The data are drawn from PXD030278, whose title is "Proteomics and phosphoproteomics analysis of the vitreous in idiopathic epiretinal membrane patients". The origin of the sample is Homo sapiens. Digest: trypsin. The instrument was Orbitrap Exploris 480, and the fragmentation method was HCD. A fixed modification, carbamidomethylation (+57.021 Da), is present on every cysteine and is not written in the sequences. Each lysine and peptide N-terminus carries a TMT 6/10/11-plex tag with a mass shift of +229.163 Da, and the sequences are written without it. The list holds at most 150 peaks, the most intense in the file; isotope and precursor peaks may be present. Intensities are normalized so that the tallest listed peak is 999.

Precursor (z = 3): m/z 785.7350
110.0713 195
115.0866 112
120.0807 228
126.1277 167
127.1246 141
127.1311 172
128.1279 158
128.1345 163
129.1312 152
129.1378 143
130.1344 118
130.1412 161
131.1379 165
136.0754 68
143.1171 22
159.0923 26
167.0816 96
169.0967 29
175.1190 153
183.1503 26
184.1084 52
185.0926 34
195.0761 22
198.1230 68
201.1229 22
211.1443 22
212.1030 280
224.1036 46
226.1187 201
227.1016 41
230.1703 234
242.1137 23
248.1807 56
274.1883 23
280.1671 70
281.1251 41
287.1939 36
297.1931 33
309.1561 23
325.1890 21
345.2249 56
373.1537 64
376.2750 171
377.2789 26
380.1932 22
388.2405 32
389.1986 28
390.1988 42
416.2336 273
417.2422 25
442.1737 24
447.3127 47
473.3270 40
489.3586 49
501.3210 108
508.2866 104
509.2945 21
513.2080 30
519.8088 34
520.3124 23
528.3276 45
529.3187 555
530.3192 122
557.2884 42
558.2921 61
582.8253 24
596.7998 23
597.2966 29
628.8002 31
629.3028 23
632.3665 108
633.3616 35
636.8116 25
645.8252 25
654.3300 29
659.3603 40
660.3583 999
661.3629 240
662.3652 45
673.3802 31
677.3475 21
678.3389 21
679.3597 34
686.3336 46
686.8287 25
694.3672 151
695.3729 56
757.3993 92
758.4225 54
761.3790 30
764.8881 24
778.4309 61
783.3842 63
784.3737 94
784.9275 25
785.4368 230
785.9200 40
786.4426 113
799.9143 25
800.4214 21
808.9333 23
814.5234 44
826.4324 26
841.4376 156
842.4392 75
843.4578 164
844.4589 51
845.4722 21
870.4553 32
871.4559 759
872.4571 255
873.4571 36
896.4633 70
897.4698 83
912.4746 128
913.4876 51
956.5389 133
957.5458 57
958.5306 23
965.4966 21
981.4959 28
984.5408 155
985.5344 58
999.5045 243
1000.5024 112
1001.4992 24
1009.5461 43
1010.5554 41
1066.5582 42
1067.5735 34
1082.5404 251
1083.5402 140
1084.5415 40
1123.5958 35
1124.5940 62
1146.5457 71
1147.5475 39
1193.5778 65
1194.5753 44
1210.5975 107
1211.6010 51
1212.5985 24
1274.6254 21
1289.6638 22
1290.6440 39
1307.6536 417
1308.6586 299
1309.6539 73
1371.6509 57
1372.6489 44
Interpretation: GEIMPNIPQM[Oxidation]SAFWYAVR - 0.99
Modifications: oxidation on M10
Chemical formula: C105[13C]4H164N25[15N]O28S2
Precursor error: +3.3 ppm
Protein: Maltose/maltodextrin-binding periplasmic protein (malE, P0AEX9)
Position in protein: 353-370
Protein's organism: Escherichia coli
Neutral mass: 2354.183 Da
Residues whose order the peaks leave open: P5-N6, P8-Q9
Fragment matches:
660.3583 b4+
871.4559 b6+
529.3187 b3+
1307.6536 y11-CH4SO+
1308.6586 y11-CH4SO+ M+1
212.1030 internal PN
416.2336 b2+
872.4571 b6+ M+1
1082.5404 y9-CH4SO+
999.5045 y8+
661.3629 b4+ M+1
230.1703 intact tag
120.0807 F immonium
226.1187 internal PQ
127.1311 reporter
126.1277 reporter
131.1379 reporter
843.4578 a6+
128.1345 reporter
130.1412 reporter
128.1279 reporter
841.4376 y6+
984.5408 b7+
175.1190 y1+
129.1312 reporter
694.3672 y5+
129.1378 reporter
127.1246 reporter
1083.5402 y9-CH4SO+ M+1
956.5389 a7+
912.4746 y7+
530.3192 b3+ M+1
130.1344 reporter
1000.5024 y8+ M+1
501.3210 a3+
632.3665 a4+
1210.5975 y10-CH4SO+
508.2866 y4+
842.4392 y6+ M+1
1309.6539 y11-CH4SO+ M+2
1146.5457 y9+
198.1230 internal PQ-CO
136.0754 Y immonium
373.1537 internal PQM[Oxidation]
957.5458 a7+ M+1
1371.6509 y11+
345.2249 y3+
695.3729 y5+ M+1
184.1084 internal PN-CO
844.4589 a6+ M+1
1211.6010 y10-CH4SO+ M+1
686.3336 y11++
662.3652 b4+ M+2
1372.6489 y11+ M+1
1084.5415 y9-CH4SO+ M+2
1147.5475 y9+ M+1
287.1939 b1+
873.4571 b6+ M+2
388.2405 a2+
628.8002 y10-H2O++
654.3300 y11-CH4SO++
981.4959 y8-H2O+
159.0923 W immonium
183.1503 internal IP-CO
1001.4992 y8+ M+2
1212.5985 y10-CH4SO+ M+2
629.3028 y10-H2O++ M+1
274.1883 y2+
211.1443 internal IP
677.3475 y5-NH3+
325.1890 internal PNI
509.2945 y4+ M+1